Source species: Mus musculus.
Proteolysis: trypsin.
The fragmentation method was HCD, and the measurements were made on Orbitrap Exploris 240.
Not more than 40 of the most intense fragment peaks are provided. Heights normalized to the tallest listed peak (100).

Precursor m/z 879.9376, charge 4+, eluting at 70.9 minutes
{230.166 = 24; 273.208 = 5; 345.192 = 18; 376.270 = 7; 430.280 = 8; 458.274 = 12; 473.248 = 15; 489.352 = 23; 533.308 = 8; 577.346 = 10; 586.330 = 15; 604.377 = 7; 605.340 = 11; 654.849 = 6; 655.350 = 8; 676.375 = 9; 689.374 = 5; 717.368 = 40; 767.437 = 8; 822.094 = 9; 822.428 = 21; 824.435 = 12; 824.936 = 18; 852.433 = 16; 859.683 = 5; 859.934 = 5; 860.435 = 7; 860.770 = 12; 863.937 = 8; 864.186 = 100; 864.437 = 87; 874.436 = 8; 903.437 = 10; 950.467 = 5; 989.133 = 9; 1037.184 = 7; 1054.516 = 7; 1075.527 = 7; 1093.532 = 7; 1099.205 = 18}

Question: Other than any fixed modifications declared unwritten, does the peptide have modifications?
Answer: Yes, specifically a TMT 6/10/11-plex tag on the N-terminus, oxidation on M5, a TMT 6/10/11-plex tag on K8 and a TMT 6/10/11-plex tag on K24.

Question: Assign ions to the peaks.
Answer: y1 +K[+229.1629] at 376.270, y2 +L at 489.352, y3 +D at 604.377, y4 +Y at 767.437, y7 2+ +AAR at 533.308, y9 2+ +NE at 654.849, y12 2+ +PIE at 824.435, y17 3+ at 822.094, y18 3+ +D at 860.435, b1 +[+229.1629]-D at 345.192, b2 +I at 458.274, b3 +F at 605.340, b4 +A at 676.375, b6-CH4SO at 874.436, a2 at 430.280, a3 at 577.346, prec-CH4SO 4+ at 863.937, cleaved tag at 230.166, y9 2+ isotope at 655.350, y17 3+ isotope at 822.428, y12 2+ isotope at 824.936, y18 3+ isotope at 860.770

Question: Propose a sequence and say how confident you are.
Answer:
#1 [+229.1629]-DIFAM[+15.9949]DDK[+229.1629]SENEPIENEAARYDLK[+229.1629] (confidence 0.99)

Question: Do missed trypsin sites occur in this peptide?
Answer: 2 missed, following K8 and R20.

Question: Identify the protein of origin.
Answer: Succinate--CoA ligase [GDP-forming] subunit beta, mitochondrial (Suclg2, Q9Z2I8), residues 273 to 296.

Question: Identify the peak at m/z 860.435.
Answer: It is y18 3+ at m/z 860.435: the last 18 residues (DKSENEPIENEAARYDLK), charge 3+.

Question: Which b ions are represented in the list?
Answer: b1, b2, b3 and b4.